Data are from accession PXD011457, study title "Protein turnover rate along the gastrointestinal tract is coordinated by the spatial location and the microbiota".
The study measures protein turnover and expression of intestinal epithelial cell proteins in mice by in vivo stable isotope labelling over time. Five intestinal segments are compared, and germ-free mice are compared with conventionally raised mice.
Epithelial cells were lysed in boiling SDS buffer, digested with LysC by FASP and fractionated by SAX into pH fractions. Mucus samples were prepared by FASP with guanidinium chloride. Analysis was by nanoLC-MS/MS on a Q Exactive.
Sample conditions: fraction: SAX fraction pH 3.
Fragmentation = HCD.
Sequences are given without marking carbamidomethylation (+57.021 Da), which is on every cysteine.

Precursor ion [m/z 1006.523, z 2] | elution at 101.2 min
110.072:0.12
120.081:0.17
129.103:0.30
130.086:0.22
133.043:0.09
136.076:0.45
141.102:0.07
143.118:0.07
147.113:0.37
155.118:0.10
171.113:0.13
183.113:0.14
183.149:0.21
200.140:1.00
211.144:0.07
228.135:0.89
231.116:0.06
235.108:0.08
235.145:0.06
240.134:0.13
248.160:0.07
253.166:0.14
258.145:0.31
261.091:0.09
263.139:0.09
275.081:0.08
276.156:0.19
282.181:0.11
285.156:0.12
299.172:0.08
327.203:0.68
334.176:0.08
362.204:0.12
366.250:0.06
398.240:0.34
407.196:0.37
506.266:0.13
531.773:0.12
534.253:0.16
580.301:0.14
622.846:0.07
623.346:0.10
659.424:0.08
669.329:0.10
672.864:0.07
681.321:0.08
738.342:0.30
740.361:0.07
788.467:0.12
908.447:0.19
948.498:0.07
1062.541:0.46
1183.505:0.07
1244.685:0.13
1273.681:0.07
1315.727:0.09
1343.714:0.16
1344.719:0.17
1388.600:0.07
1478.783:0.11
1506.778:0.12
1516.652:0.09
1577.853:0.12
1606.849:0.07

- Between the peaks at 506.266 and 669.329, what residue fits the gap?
  The difference is 163.063, which corresponds to tyrosine (Y), residue mass 163.063.

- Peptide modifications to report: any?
  No reportable modification.

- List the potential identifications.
  LRLLYECNPIAYVMEK
Assignment confidence: 99%

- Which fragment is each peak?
  y1-H2O at 129.10, y1-NH3 at 130.09, imm(C(cam)) at 133.04, imm(Y) at 136.08, y1 at 147.11, b2-NH3 at 253.17, y2-H2O at 258.15, y2 at 276.16, PIA internal at 282.18, AYV internal at 334.18, b3-NH3 at 366.25, y3 at 407.20, y4 at 506.27, b8 2+ at 531.77, b9 2+ at 580.30, b5 at 659.42, y5 at 669.33, y6 at 740.36, b6 at 788.47, b7 at 948.50, b8 at 1062.54, a11 at 1315.73, b11 at 1343.71, b11 isotope at 1344.72, a12 at 1478.78, b12 at 1506.78